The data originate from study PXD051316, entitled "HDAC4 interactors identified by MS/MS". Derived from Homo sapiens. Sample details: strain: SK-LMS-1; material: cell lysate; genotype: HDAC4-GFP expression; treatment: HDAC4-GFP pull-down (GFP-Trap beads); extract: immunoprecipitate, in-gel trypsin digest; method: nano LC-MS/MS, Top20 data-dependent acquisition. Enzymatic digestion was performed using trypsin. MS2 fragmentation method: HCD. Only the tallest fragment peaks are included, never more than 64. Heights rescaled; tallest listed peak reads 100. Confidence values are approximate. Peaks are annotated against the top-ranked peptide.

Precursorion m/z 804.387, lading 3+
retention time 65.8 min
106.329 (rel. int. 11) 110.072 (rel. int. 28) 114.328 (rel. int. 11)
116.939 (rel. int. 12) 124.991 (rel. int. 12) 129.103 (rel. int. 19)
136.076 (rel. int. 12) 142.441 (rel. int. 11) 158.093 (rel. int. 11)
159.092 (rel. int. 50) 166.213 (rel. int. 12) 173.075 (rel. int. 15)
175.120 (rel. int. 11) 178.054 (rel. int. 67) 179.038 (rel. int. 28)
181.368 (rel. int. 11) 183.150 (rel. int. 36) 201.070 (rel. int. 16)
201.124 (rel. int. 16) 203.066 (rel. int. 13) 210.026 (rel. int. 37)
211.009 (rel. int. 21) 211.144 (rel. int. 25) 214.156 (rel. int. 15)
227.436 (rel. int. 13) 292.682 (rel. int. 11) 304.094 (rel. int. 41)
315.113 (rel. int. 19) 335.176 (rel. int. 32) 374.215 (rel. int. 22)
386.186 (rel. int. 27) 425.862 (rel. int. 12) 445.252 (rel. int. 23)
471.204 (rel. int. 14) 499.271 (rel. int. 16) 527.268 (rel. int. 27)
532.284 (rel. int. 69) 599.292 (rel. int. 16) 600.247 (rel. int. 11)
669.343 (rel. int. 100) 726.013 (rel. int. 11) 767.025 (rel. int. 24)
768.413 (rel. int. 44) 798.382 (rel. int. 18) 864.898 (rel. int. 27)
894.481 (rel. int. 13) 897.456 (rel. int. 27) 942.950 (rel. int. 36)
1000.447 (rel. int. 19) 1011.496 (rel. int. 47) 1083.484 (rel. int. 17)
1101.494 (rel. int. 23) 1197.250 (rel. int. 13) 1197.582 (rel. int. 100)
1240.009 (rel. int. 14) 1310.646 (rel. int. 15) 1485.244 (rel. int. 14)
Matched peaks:
| m/z | ion |
|---|---|
| 110.072 | imm. H |
| 158.093 | y1-NH3 |
| 159.092 | imm. W |
| 173.075 | internal PC-CO |
| 175.120 | y1 |
| 183.150 | a2 |
| 201.070 | internal PC |
| 203.066 | internal DS |
| 211.144 | b2 |
| 315.113 | internal PCGG |
| 335.176 | y7++ |
| 374.215 | y4 |
| 445.252 | y5 |
| 471.204 | internal PCGGVG |
| 499.271 | a6 |
| 527.268 | b6 |
| 532.284 | y6 |
| 599.292 | y11++ |
| 669.343 | y7 |
| 768.413 | y8 |
| 798.382 | b9 |
| 864.898 | y16++ |
| 897.456 | y9 |
| 942.950 | y18++ |
| 1000.447 | b11 |
| 1011.496 | y10 |
| 1101.494 | b12 |
| 1197.582 | y11 |
Peptide call: LPCGGVGVDSDTIWNEVHSAGAAR
Certainty: high
Formula: C102H159N31O35S | Backbone bonds with an ion: 15 of 23 | From protein: Histone deacetylase 4 (HDAC4, P56524) | Residues: 749-772 | Measured neutral mass: 2410.139 Da | Residues the ladder does not order: L1-P2, C3-V6, G7-V8, S10-D11, G21-A23